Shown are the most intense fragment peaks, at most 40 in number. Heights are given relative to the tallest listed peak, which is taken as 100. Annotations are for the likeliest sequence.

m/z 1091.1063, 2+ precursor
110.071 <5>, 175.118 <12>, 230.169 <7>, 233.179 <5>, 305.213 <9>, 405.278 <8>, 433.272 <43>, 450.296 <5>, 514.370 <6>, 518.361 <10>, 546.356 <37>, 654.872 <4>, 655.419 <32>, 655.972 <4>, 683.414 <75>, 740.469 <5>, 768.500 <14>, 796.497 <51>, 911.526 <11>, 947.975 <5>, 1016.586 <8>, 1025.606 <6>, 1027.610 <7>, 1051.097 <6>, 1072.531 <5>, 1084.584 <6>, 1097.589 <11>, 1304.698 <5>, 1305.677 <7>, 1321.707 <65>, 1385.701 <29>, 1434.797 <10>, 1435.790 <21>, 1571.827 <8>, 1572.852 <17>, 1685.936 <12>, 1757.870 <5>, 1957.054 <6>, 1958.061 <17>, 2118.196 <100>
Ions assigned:
175.118: y1 +R
514.370: y4 +LIL
740.469: y6 +PE
911.526: y8 +NG
1385.701: y12
433.272: b1 +[TMTpro]-Q
546.356: b2 +L
683.414: b3 +H
796.497: b4 +I
1321.707: y12-CH4SO
1434.797: y13-CH4SO
405.278: a1
518.361: a2
655.419: a3
768.500: a4
110.071: H immonium
305.213: tag ion
ID: [TMTpro]-QLHIPTM[Oxidation]ENGPELILR
Conf.: 0.99
Other candidates: none in contention
PTMs: a TMTpro tag on the N-terminus and oxidation on M7
Monoisotopic mass: 2180.1948 Da
Precursor error: +1.5 ppm
Explained intensity: 61%
Bonds covered: 8 of 15
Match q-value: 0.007
Species: Mus musculus
Residues whose order the peaks leave open: P5-E8, N9-G10, P11-E12

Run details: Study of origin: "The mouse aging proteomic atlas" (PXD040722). Sample organism: Mus musculus. Sample conditions: strain: C57BL/6J; genotype: wild type; mixed in run: ages 6, 15, 24 and 30 months. The digestion used trypsin. The data come from Orbitrap Fusion Lumos.